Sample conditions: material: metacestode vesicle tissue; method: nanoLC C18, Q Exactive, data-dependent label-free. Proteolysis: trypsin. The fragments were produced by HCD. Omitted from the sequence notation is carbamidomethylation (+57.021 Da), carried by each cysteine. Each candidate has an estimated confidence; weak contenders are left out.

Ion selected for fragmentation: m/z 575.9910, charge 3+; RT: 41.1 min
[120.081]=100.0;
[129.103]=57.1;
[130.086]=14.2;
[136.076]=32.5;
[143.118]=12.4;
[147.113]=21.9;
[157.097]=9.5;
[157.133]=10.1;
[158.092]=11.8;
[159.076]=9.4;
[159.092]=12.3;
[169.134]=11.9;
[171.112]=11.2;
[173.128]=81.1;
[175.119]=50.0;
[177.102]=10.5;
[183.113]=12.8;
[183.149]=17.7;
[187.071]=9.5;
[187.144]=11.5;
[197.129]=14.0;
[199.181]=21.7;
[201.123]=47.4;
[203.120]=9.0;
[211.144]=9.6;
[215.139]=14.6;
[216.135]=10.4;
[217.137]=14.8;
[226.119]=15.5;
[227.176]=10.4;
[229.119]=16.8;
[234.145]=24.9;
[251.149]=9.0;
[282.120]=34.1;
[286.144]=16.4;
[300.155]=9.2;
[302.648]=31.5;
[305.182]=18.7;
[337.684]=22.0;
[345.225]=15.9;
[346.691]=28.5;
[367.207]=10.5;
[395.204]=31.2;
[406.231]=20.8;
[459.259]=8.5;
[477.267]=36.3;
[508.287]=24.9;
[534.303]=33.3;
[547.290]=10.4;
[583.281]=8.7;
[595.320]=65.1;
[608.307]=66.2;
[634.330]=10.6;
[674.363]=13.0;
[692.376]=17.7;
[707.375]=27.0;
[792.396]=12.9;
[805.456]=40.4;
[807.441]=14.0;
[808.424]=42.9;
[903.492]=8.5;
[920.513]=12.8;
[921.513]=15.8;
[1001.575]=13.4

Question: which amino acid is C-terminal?
Lysine (K).

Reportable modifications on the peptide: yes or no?
No reportable modification.

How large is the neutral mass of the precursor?
1724.951 Da. Working: subtract the proton mass 1.00728 from the m/z, then multiply by 3.

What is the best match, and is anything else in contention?
SGHLLSPILTVMATASK
Estimated confidence: very high, 99%

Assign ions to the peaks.
147.113,y1
234.145,y2
305.182,y3
406.231,y4
477.267,y5
608.307,y6
707.375,y7
808.424,y8
921.513,y9
282.120,b3
395.204,b4
508.287,b5
595.320,b6
692.376,b7
346.691,b7^2
805.456,b8
129.103,y1-H2O
130.086,y1-NH3
216.135,y2-H2O
459.259,y5-H2O
903.492,y9-H2O
674.363,b7-H2O
337.684,b7-H2O^2
1001.575,b10-H2O
367.207,a4
159.076,internal AS
173.128,internal LS-CO
183.113,internal LS-H2O
183.149,internal PI-CO
187.144,internal LT-CO
197.129,internal LT-H2O
199.181,internal LL-CO
201.123,internal LS
211.144,internal PI
215.139,internal LT
227.176,internal LL
251.149,internal HL

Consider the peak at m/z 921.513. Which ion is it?
m/z 921.513: y9, the last 9 residues (LTVMATASK), charge 1+.